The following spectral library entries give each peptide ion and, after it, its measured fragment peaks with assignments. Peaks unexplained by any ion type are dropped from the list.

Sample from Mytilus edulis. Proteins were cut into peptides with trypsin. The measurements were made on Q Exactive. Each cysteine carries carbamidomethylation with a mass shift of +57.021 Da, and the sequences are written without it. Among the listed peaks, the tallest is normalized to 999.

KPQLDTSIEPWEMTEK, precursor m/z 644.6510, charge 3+
(147.112,100) [y1]
(159.091,179) [Imm-W]
(173.127,44) [internal SI-CO]
(201.122,66) [internal SI]
(226.118,165) [internal PQ]
(226.153,78) [b2]
(243.133,49) [internal IE]
(256.143,170) [internal PW-CO]
(258.144,111) [y2-H2O]
(276.153,73) [y2]
(284.138,240) [internal PW]
(316.128,139) [internal WE]
(336.202,40) [b3-H2O]
(339.202,72) [internal PQL]
(354.211,59) [b3]
(376.700,41) [b7-H2O^2+]
(377.201,217) [y3]
(395.169,128) [internal EPW-H2O]
(413.179,313) [internal EPW]
(454.227,136) [internal PQLD]
(460.711,290) [y7^2+]
(467.296,67) [b4]
(490.233,61) [y4-H2O]
(508.241,291) [y4]
(544.220,81) [internal PWEM]
(555.279,46) [internal PQLDT]
(582.320,102) [b5]
(619.271,123) [y5-H2O]
(637.283,367) [y5]
(642.311,45) [internal PQLDTS]
(665.356,136) [b6-H2O]
(683.372,105) [b6]
(752.389,489) [b7-H2O]
(770.401,936) [b7]
(823.362,430) [y6]
(855.487,109) [a8]
(865.477,152) [b8-H2O]
(883.485,442) [b8]
(902.398,81) [y7-H2O]
(920.414,999) [y7]
(994.513,53) [b9-H2O]
(1012.522,234) [b9]
(1031.448,156) [y8-H2O]
(1049.463,91) [y8]
Chance of being right: 0.99

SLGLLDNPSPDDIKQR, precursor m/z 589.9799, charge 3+
(143.117,138) [internal LG-CO]
(157.096,73) [internal PS-CO]
(171.112,83) [internal LG]
(173.128,889) [a2]
(175.119,212) [y1]
(183.112,81) [b2-H2O]
(185.092,120) [internal PS]
(201.123,393) [b2]
(212.102,62) [internal NP]
(213.087,27) [internal PD]
(229.117,76) [internal LD]
(230.076,87) [internal DN]
(240.134,66) [b3-H2O]
(258.144,333) [b3]
(284.196,31) [internal LGL]
(303.176,76) [y2]
(328.113,89) [internal PDD]
(343.160,83) [internal LDN]
(343.234,100) [a4]
(371.227,32) [b4]
(399.221,27) [internal GLLD]
(431.271,110) [y3]
(436.232,322) [y7^2+]
(479.751,109) [y8^2+]
(519.265,66) [y9-H2O^2+]
(528.276,280) [y9^2+]
(544.357,221) [y4]
(576.294,36) [y10-H2O^2+]
(576.786,62) [y10-NH3^2+]
(581.325,53) [b6-H2O]
(585.297,163) [y10^2+]
(642.812,29) [y11^2+]
(659.380,281) [y5]
(696.357,27) [b7-NH3]
(699.352,72) [y12^2+]
(774.406,110) [y6]
(854.436,63) [y7-NH3]
(871.460,999) [y7]
(958.499,281) [y8]
(1055.545,709) [y9]
(1151.588,60) [y10-H2O]
(1169.584,130) [y10]
(1284.606,99) [y11]
Chance of being right: 0.99